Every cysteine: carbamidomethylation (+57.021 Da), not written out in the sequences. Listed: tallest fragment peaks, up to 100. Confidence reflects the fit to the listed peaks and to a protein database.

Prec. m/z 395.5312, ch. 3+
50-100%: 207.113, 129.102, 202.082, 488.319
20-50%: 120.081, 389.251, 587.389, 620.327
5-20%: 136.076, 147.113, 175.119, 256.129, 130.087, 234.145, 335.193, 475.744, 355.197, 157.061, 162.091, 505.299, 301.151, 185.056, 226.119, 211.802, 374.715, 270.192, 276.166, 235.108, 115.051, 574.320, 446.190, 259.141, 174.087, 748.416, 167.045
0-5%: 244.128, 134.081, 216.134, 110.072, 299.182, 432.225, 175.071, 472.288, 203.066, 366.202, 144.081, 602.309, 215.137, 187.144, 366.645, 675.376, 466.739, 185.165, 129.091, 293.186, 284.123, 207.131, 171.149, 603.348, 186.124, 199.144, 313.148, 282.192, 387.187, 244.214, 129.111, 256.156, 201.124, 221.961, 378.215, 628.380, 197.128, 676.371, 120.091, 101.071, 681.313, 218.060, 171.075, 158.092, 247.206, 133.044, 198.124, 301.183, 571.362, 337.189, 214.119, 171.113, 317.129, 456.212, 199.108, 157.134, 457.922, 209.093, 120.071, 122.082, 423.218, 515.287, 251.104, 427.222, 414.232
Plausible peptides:
1) SFSDKN(deam)GLTSK | 0.99
Modified residues: deamidation on N6 | Formula: C50H81N13O20 | Calculated monoisotopic mass: 1183.5721 Da | Precursor error: -0.3 ppm | Explained intensity: 45% | Bonds covered: 8 of 10 | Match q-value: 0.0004 | Protein: Galanin peptides (GAL, P22466)
Ions assigned: {"imm. F": 120.081, "y1-H2O": 129.102, "y1-NH3": 130.087, "y1": 147.113, "a2": 207.113, "y2-H2O": 216.134, "y2": 234.145, "b2": 235.108, "KN(deam)G internal": 301.151, "y3": 335.193, "y7-NH3^2": 366.202, "y7^2": 374.715, "N(deam)GLT internal": 387.187, "KN(deam)GL internal": 414.232, "y8-H2O^2": 423.218, "y8^2": 432.225, "SDKN(deam) internal": 446.190, "y9-H2O^2": 466.739, "y9^2": 475.744, "y5": 505.299, "y6-H2O": 602.309, "y6": 620.327, "y7": 748.416}

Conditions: Organisms in this study: Homo sapiens and Mus musculus. Sample details: strain: SH-SY5Y; material: SH-SY5Y cells differentiated into neurons; genotype: SACS knockout; treatment: anti-sacsin immunoprecipitation; extract: sacsin immunoprecipitation eluate; method: Q Exactive HF. Proteins were proteolysed with trypsin. Ions fragmented via HCD.